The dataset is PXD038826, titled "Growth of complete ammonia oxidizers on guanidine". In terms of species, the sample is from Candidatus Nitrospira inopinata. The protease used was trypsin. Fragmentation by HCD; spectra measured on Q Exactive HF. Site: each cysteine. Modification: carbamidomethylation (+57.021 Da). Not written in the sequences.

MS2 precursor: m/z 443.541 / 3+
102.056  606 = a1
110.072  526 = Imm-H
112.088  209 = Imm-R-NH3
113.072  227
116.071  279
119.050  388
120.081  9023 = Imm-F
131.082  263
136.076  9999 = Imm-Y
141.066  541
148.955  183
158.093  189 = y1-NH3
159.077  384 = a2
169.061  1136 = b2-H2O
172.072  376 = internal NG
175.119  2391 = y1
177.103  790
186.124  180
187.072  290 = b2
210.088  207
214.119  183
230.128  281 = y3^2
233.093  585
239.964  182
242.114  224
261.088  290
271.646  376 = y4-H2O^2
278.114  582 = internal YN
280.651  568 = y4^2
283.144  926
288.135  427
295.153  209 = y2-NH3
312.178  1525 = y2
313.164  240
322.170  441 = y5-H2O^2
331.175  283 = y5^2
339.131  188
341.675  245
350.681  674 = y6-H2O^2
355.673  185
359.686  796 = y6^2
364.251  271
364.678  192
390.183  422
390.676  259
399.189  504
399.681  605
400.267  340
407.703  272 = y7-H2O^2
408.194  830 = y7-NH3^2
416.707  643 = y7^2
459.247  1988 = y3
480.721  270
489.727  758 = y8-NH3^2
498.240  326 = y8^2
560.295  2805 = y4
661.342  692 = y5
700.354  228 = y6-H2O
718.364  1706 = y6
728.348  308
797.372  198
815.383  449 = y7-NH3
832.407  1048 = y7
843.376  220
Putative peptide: EGFYNGTTFHR
How sure: near certain, 99%
Molecular formula: C60H81N17O18
Explained intensity: 81%
Backbone bonds with an ion: 9 of 10
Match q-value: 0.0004
Species: Candidatus Nitrospira
Observed mass: 1327.601 Da
Order taken from the database: E1-G2